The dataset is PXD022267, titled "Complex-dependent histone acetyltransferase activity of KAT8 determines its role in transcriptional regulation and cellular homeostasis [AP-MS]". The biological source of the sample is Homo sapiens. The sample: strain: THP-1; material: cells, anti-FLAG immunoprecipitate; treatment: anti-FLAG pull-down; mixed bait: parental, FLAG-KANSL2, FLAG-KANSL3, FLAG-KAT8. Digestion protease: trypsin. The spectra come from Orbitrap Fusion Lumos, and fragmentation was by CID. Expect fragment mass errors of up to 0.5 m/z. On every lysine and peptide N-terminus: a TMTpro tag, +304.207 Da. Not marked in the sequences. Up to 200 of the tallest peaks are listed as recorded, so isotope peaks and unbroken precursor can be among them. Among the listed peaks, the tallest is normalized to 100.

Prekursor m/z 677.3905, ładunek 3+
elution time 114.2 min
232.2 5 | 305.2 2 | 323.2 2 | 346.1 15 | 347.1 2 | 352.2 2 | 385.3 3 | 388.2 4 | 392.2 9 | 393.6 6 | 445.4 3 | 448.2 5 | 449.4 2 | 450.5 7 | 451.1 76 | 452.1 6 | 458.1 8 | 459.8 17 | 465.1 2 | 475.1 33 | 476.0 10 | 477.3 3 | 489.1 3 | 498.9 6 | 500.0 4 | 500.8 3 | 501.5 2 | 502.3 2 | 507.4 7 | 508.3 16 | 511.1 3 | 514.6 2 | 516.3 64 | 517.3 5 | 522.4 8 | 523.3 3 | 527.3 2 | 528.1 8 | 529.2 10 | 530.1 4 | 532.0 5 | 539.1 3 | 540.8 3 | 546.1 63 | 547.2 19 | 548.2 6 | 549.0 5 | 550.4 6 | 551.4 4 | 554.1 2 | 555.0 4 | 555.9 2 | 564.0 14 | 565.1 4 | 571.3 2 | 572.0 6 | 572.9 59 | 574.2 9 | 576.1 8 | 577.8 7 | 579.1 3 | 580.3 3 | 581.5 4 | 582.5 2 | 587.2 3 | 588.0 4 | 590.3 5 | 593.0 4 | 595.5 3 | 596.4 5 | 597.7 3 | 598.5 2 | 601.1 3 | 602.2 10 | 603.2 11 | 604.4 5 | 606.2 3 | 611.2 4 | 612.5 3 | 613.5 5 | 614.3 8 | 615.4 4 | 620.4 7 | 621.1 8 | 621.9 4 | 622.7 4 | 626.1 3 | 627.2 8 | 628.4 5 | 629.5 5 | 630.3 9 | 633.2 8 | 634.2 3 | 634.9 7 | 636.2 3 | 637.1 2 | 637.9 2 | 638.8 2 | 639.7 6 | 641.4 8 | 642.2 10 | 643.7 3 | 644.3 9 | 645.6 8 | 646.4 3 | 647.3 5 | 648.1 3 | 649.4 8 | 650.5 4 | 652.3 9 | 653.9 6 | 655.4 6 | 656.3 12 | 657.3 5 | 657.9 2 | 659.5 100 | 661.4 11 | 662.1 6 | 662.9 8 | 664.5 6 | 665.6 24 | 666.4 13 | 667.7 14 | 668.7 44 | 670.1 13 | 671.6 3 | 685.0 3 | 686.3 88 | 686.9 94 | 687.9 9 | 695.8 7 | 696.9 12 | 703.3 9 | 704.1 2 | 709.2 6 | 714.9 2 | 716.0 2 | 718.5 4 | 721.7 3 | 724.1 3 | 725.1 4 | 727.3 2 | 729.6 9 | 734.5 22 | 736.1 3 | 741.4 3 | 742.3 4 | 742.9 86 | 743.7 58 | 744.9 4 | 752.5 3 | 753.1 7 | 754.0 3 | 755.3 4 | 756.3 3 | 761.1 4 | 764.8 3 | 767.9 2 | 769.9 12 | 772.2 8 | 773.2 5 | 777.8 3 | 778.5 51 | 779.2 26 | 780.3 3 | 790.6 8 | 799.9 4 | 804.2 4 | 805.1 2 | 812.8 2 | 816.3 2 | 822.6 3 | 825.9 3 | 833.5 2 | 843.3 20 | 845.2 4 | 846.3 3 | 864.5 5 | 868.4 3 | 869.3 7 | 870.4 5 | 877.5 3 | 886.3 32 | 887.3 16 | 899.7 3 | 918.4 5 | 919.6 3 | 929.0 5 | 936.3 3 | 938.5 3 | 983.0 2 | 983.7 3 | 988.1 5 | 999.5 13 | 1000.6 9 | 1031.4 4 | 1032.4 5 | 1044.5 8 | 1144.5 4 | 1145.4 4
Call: SPLTTNLINLLAENGR
Est. probability: 0.99
Chemical formula: C82[13C]7H153N23[15N]2O28
Matched intensity: 34%
Bond coverage: 11 of 15
Protein: ATP synthase peripheral stalk subunit OSCP, mitochondrial (ATP5PO, P48047)
Species: Homo sapiens
Observed mass: 2029.150 Da
Fragment assignments:
346.1 y3
392.2 b1
475.1 y4
476.0 y4 iso1
516.3 b7^2+
529.2 y5-NH3
530.1 y5-NH3 iso1
546.1 y5
547.2 y5 iso1
572.9 b8^2+
602.2 b3
630.3 b9^2+
642.2 y6-NH3
686.9 b10^2+
703.3 b4
704.1 b4 iso1
742.9 b11^2+
772.2 y7
778.5 b12^2+
886.3 y8
887.3 y8 iso1
918.4 b6
919.6 b6 iso1
999.5 y9
1000.6 y9 iso1